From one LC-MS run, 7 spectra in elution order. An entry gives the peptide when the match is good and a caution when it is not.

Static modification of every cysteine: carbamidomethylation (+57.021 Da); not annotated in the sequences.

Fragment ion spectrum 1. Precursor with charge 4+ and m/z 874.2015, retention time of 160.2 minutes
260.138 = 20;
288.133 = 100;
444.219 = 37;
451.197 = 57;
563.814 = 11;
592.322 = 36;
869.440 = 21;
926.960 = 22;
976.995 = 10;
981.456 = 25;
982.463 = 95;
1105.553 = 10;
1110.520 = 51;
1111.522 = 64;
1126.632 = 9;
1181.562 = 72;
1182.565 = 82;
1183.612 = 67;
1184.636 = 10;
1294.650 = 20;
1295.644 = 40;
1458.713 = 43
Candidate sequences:
1) NGDFGDKTGVVLGHEGIGVVQEVGPGVTSLKPGDR as its M+3 isotope | low
2) NGDFGDKTGVVLGHEGIGVVQ(deam)EVGPGVTSLKPGDR as its M+2 isotope | very low
3) N(deam)GDFGDKTGVVLGHEGIGVVQEVGPGVTSLKPGDR as its M+2 isotope | very low
Fragment annotation, taking the likeliest candidate: y4 (444.219); y12++ (592.322); b19++ (926.960); y11++ (563.814)

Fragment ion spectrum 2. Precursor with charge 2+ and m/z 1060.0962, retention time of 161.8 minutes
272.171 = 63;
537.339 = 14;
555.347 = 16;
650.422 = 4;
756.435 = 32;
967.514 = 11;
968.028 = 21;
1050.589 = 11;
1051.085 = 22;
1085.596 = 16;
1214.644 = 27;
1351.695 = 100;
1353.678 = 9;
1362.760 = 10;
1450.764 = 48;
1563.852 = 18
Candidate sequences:
1) LAGTVLLVHETLDQVKEPR as its M+1 isotope | high
Fragment annotation: y11 (1351.695); y2 (272.171); y12 (1450.764); y6 (756.435); y10 (1214.644); precursor-NH3++ (1051.085); y13 (1563.852); b6 (555.347); y9 (1085.596); b6-H2O (537.339); precursor-H2O++ (1050.589); y8-NH3 (967.514); b13 (1362.760); b7-H2O (650.422)

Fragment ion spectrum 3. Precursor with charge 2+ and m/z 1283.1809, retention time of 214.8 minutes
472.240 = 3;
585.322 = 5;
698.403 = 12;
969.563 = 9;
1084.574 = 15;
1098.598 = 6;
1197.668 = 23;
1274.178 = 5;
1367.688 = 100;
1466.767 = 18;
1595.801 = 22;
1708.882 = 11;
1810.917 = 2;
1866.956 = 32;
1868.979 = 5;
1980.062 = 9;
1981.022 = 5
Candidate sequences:
1) VEKDLLGTLEVPADAYYGIQTLR as its M+1 isotope | high
Fragment annotation: y12 (1367.688); y17 (1866.956); b11 (1197.668); y14 (1595.801); y13 (1466.767); y9 (1084.574); b6 (698.403); y15 (1708.882); b9 (969.563); b10 (1098.598); precursor-NH3++ (1274.178); b5 (585.322); b4 (472.240)

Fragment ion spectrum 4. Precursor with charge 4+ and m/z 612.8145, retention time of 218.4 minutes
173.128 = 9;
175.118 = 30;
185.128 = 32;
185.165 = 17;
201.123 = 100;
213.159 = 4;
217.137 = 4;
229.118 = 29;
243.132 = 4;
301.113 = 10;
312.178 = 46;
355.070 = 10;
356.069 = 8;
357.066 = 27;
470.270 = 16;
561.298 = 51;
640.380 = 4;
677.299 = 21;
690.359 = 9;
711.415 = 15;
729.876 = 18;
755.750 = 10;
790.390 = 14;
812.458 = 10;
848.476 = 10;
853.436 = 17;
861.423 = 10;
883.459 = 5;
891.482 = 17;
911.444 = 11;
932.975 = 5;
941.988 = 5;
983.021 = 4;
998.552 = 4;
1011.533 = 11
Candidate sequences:
1) DIVMDPAFVNYAVYHAGLPTPR as its M+2 isotope | high
Fragment annotation: a2 (201.123); y6-NH3++ (312.178); y1 (175.118); b2 (229.118); y13++ (729.876); internal IV-CO (185.165); y4 (470.270); y7 (711.415); y9 (1011.533); y8 (848.476); y6 (640.380); internal IV (213.159)

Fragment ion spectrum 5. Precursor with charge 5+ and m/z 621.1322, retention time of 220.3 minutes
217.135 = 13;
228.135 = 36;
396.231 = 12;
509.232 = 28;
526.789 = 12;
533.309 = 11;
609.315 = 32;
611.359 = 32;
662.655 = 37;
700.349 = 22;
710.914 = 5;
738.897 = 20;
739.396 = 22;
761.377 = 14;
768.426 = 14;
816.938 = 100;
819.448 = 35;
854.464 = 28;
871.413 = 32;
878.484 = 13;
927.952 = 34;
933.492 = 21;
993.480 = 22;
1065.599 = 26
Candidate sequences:
1) VMIHQPLGGFQGQATDIEIHAQEILNIK as its M+1 isotope | high
Fragment annotation: internal LGG (228.135); b7 (819.448); b5 (609.315); y15++ (854.464); y9 (1065.599); b9 (933.492); y13++ (768.426); y9++ (533.309); y12++ (710.914)

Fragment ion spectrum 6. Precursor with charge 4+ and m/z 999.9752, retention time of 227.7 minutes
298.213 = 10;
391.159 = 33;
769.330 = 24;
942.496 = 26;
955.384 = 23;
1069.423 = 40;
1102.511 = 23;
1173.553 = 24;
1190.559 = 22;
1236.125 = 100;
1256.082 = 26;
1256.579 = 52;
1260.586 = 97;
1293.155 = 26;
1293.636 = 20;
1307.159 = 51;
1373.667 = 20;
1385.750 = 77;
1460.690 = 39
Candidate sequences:
1) LHNEKVLDGYDSLMTTNLLHGFLWQNGEAMNYDR as its M+2 isotope | low
2) LHN(deam)EKVLDGYDSLMTTNLLHGFLWQNGEAMNYDR as its M+1 isotope | very low
Fragment annotation, taking the likeliest candidate: y21++ M+1 (1256.579); y9 (1069.423); y21++ (1256.082); y6 (769.330); y8 (955.384); y20++ (1190.559)

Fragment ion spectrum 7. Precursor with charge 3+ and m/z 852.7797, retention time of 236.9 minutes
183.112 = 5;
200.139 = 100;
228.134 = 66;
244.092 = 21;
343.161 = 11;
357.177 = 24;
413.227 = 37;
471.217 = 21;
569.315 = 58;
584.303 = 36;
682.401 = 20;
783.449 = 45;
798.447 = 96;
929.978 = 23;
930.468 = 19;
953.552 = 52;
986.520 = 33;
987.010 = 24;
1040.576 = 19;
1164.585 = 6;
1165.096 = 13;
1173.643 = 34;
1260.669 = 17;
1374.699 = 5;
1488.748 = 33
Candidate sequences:
1) NLDQLIEQINNSGYGLTLGVHTR as its M+1 isotope | high
Fragment annotation: a2 (200.139); b2 (228.134); y5 (569.315); y9 (953.552); y7 (783.449); y3 (413.227); b5 (584.303); y11 (1173.643); y14 (1488.748); y18++ (986.520); internal LDQ (357.177); y17++ (929.978); b4 (471.217); internal DQ (244.092); y6 (682.401); y12 (1260.669); y21++ M+1 (1165.096); b3 (343.161); y21++ (1164.585); y13 (1374.699)

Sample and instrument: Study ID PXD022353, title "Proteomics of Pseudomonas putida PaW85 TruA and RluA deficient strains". This sample is of Pseudomonas putida KT2440 origin. Cells grown in M9 glucose + casamino acids to mid-log (OD580 ~1.0); whole-cell proteome trypsin digested; label-free LC-MS/MS on Agilent 1200 nanoLC with LTQ Orbitrap XL; MaxQuant/Perseus quantification. The sample: strain: PaW85 (KT2440 isogenic); material: whole cells; genotype: rluA deletion; medium: M9 glucose + casamino acids; time: mid-log phase. Protein digestion was performed with trypsin. Run on LTQ Orbitrap XL.